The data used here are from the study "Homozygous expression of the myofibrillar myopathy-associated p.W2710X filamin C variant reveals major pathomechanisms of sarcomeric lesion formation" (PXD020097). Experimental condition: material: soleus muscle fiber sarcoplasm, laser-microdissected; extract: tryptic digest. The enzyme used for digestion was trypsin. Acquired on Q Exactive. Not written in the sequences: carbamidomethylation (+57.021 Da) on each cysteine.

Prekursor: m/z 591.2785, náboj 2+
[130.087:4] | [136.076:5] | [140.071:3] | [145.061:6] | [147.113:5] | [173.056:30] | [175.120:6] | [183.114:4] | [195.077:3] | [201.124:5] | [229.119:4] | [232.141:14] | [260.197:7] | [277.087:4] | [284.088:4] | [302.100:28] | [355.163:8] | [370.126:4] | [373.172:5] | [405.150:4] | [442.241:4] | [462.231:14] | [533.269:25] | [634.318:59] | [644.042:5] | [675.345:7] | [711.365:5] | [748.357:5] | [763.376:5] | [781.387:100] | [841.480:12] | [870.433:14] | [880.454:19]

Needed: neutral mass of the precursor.
Take the m/z, subtract 1.00728, multiply what remains by 2, and you get 1180.542 Da.

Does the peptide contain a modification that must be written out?
No reportable modification.

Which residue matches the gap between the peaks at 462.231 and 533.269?
The gap is 71.038, which matches alanine (A), residue mass 71.037.

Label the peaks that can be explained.
175.120 [y1 +R] | 232.141 [y2 +G] | 462.231 [y4 +TE] | 533.269 [y5 +A] | 634.318 [y6 +T] | 781.387 [y7 +F] | 880.454 [y8 +V] | 173.056 [b2 +GD] | 302.100 [b3 +E] | 763.376 [y7-H2O] | 284.088 [b3-H2O] | 145.061 [a2] | 201.124 [internal EV-CO] | 229.119 [internal EV]

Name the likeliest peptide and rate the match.
#1 GDEVFTATEGR (prob. 90%)

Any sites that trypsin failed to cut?
The peptide contains none.

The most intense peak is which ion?
Peak at m/z 781.387, assigned y7: the last 7 residues (FTATEGR), charge 1+.